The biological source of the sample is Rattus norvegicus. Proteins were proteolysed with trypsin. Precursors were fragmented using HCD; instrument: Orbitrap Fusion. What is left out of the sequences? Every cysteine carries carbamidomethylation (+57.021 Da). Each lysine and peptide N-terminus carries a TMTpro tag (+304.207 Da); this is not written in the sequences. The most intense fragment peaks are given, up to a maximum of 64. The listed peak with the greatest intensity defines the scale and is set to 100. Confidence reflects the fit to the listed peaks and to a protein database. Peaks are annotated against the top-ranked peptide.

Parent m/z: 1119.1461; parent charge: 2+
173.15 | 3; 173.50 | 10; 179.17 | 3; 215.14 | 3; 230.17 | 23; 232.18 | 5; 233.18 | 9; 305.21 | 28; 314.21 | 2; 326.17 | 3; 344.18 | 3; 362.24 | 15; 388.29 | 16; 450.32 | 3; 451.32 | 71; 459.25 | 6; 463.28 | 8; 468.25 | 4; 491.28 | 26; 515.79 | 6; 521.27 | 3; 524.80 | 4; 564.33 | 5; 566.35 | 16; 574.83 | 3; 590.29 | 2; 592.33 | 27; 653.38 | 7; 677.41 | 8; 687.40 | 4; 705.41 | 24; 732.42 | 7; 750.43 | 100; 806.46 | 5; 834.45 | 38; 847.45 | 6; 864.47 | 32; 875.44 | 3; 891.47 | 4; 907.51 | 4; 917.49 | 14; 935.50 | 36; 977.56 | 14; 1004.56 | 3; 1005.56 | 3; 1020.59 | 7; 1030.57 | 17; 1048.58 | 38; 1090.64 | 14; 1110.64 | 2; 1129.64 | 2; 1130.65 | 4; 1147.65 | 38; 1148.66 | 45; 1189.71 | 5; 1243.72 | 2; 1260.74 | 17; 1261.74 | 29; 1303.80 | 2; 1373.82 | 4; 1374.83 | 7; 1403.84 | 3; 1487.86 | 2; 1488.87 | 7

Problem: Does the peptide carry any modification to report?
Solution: None to report.

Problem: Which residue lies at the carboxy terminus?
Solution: K (lysine).

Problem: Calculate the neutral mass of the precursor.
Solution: 2236.278 Da [(m/z − 1.00728) × 2].

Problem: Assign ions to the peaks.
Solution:
451.32	y1+ +K
566.35	y2+ +D
653.38	y3+ +S
750.43	y4+ +P
864.47	y5+ +N
977.56	y6+ +L
1090.64	y7+ +L
1189.71	y8+ +V
1403.84	y10+ +TL
362.24	b1+ +G
491.28	b2+ +E
592.33	b3+ +T
705.41	b4+ +L
834.45	b5+ +E
935.50	b6+ +T
1048.58	b7+ +L
1147.65	b8+ +V
1260.74	b9+ +L
1373.82	b10+ +L
1487.86	b11+ +N
732.42	y4-H2O+
847.45	y5-NH3+
687.40	b4-H2O+
917.49	b6-H2O+
1030.57	b7-H2O+
1129.64	b8-H2O+
463.28	a2+
564.33	a3+
677.41	a4+
806.46	a5+
907.51	a6+
1020.59	a7+
1110.64	parent-NH3++
215.14	TL internal
314.21	TLV internal
326.17	ETL-H2O internal
344.18	ETL internal
305.21	tag ion
1148.66	b8+ 13C
1374.83	b10+ 13C

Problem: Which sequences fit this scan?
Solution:
* GETLETLVLLNPSDK (prob. 0.99)

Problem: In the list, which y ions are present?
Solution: y1, y2, y3, y4, y5, y6, y7, y8 and y10.

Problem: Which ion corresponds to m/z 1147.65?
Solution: m/z 1147.65 is due to b8+, that is, the first 8 residues (GETLETLV), charge 1+.

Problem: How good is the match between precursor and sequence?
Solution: The deviation from the calculated m/z of 1119.1479 is -1.6 ppm.